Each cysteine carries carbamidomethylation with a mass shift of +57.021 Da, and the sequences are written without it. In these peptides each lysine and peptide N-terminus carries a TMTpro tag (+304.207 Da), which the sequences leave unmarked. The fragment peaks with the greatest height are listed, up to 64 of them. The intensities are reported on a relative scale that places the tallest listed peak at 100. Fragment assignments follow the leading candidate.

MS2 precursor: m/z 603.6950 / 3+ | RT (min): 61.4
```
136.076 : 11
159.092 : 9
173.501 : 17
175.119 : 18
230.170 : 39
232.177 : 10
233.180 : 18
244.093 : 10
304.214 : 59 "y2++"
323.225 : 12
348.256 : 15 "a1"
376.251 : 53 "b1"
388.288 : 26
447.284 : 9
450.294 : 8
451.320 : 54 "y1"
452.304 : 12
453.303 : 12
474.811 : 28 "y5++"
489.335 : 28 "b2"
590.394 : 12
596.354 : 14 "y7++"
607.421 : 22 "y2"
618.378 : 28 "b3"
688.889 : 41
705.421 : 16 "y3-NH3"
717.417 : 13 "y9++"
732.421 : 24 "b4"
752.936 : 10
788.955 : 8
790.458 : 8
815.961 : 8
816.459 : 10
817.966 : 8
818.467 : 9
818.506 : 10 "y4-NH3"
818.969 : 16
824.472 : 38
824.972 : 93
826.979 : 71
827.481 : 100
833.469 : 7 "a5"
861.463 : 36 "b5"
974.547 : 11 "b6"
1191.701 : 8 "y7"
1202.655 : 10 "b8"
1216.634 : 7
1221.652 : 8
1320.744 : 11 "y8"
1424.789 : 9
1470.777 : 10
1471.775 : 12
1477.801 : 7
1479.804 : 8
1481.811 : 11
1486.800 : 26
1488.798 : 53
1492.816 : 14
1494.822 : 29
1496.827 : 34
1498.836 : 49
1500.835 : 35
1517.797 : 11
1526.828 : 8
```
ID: AIENELLDRK, 99%
Calculated monoisotopic mass: 1808.0653 Da
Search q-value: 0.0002
Protein match: Glutathione synthetase (Gss, P46413)
Residues: 222-231
Order taken from the database: L7-D8

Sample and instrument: The sample material stems from Rattus norvegicus. Sample conditions: material: whole brain. Digestion protease: trypsin. The measurements used Orbitrap Fusion as the mass spectrometer and HCD for fragmentation.